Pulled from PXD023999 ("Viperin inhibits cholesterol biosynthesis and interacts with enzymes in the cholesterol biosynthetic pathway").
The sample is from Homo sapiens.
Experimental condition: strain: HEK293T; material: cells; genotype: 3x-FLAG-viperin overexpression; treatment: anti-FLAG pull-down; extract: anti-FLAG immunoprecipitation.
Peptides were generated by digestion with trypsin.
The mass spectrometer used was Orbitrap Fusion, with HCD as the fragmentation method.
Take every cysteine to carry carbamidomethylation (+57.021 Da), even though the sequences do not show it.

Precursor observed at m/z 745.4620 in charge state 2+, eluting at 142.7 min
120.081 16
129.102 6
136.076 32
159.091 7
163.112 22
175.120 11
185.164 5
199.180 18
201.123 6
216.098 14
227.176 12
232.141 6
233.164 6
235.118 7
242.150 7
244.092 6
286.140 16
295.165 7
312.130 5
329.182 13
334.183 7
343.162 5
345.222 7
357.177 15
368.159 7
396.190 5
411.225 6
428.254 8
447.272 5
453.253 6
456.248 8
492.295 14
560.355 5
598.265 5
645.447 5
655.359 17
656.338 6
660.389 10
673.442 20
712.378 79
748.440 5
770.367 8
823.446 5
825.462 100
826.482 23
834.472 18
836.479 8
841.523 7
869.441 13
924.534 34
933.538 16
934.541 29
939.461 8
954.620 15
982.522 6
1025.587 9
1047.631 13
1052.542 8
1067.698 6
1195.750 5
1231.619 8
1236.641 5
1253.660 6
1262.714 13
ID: LILPHVPAILQYL (confidence 75%)
Measured neutral mass: 1488.909 Da
Explained peaks: y2+ 295.165; b2+ 227.176; b6+ 673.442; b8+ 841.523; b9+ 954.620; b10+ 1067.698; b11+ 1195.750; a2+ 199.180; a6+ 645.447; immonium Y 136.076